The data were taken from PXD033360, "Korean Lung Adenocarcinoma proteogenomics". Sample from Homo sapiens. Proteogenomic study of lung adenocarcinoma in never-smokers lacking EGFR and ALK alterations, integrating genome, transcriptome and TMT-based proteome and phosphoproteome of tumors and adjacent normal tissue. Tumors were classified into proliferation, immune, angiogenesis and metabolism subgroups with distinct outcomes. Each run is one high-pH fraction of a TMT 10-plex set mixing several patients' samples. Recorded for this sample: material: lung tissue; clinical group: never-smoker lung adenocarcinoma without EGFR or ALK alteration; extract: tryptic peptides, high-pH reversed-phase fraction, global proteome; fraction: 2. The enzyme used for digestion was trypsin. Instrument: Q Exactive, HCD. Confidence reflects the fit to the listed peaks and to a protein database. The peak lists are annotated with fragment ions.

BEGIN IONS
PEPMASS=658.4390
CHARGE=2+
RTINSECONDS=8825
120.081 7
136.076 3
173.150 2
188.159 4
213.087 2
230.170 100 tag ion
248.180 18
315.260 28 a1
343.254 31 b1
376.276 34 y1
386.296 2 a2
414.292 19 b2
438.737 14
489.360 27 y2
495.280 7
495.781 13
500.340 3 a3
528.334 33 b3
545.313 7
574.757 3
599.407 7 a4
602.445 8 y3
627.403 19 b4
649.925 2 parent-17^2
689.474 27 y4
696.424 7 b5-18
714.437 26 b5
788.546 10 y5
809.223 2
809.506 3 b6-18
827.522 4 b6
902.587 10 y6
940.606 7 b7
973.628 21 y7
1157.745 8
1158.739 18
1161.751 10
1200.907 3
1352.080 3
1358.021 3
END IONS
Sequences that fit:
1. [+229.1629]-IANVSILK[+229.1629] [99%]
PTMs: a TMT 6/10/11-plex tag on the N-terminus and a TMT 6/10/11-plex tag on K8
Formula: C55[13C]8H112N12[15N]2O15
Intensity explained: 77%
Bond coverage: 7 of 7
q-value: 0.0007
Protein: Vacuolar protein sorting-associated protein 33B (VPS33B, Q9H267)
Residues: 52-59
Observed mass: 1314.863 Da